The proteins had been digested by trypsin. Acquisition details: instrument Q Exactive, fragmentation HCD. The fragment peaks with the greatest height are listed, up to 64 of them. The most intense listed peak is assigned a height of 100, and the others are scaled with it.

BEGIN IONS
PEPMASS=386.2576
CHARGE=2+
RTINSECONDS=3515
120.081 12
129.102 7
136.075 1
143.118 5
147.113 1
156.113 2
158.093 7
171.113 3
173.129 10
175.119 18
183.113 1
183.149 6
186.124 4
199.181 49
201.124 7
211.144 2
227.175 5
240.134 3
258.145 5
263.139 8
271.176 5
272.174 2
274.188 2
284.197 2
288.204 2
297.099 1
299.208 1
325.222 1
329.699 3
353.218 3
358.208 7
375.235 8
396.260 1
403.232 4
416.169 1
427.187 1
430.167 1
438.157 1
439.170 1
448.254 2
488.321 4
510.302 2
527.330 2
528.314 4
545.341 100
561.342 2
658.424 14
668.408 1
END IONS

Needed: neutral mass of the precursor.
The calculation (m/z − 1.00728) × 2 returns 770.501 Da.

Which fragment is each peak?
143.118,internal IG-28
158.093,y1-17
171.113,internal IG
173.129,internal IS-28
175.119,y1
183.113,internal IS-18
199.181,a2
201.124,internal IS
227.175,b2
240.134,internal GIS-18
258.145,internal GIS
271.176,y2-17
284.197,b3
288.204,y2
358.208,y3-17
375.235,y3
488.321,y4
527.330,y5-18
528.314,y5-17
545.341,y5
658.424,y6

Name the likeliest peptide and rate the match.
LIGISIR
How sure: 99%